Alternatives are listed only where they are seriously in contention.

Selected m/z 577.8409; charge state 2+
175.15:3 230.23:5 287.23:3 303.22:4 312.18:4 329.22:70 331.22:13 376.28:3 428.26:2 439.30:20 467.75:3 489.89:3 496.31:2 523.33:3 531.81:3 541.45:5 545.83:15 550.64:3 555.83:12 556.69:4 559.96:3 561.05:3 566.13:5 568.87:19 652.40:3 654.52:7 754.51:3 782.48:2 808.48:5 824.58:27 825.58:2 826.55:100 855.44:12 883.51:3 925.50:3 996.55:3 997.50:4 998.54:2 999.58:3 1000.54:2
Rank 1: [TMT6plex]-TPLLGDGPR
How sure: confident, 99%
Mods: a TMT 6/10/11-plex tag on the N-terminus; Theoretical neutral mass: 1153.6658 Da; Matched intensity: 68%; Cleavages seen: 7 of 8; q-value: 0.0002
Ion assignments:
y1: 175.15
y3: 329.22
y8: 824.58
b1: 331.22
b2: 428.26
b3: 541.45
b4: 654.52
b6: 826.55
b7: 883.51
y3-17: 312.18
b3-18: 523.33
b6-18: 808.48
a1: 303.22
prec-18(2+): 568.87
y8 M+1: 825.58

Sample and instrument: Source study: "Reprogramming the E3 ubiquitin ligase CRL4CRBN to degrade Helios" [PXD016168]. The sample under study is from Homo sapiens. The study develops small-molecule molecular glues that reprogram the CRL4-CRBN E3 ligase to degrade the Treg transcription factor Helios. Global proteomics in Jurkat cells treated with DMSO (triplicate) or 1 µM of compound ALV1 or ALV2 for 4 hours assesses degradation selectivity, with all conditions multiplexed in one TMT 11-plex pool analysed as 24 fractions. Enzyme used for proteolysis: trypsin. These are CID spectra acquired on Orbitrap Fusion Lumos. Fragment masses are of low resolution, good to about 0.5 m/z.